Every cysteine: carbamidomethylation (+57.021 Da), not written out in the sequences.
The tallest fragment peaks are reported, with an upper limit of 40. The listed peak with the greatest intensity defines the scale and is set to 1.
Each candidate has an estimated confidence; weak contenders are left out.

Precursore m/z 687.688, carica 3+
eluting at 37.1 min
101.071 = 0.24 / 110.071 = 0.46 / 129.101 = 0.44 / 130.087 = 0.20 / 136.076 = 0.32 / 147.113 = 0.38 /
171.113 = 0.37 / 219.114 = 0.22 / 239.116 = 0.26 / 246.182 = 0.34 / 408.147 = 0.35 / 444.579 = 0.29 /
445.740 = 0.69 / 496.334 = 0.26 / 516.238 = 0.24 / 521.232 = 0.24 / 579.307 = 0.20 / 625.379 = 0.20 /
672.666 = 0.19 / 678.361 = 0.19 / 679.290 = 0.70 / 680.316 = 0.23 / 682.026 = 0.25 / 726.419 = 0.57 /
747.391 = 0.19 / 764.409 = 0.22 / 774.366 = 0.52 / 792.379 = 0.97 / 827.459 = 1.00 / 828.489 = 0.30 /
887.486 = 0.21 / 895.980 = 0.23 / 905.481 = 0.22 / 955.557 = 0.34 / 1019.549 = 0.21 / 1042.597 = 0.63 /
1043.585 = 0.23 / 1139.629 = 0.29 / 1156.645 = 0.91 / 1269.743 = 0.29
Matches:
#1 (ac)-TKDEYLINSQTTEHIVK (confident)
PTMs: acetylation on the N-terminus | Calculated mass: 2060.0426 Da | Protein: Isoleucine--tRNA ligase, mitochondrial (IARS2, Q9NSE4) | Observed mass: 2060.042 Da
Peak assignments:
- y1+, 147.113
- y2+, 246.182
- y4+, 496.334
- y5+, 625.379
- y6+, 726.419
- y7+, 827.459
- b4+, 516.238
- b5+, 679.290
- b6+, 792.379
- b7+, 905.481
- y1-H2O+, 129.101
- y1-NH3+, 130.087
- y13-H2O++, 764.409
- b6-H2O+, 774.366
- parent-NH3+++, 682.026
- imm(Q), 101.071
- imm(H), 110.071
- imm(Y), 136.076

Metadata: The biological material was derived from Homo sapiens. Enzymatic digestion was performed using trypsin. The fragments were produced by HCD.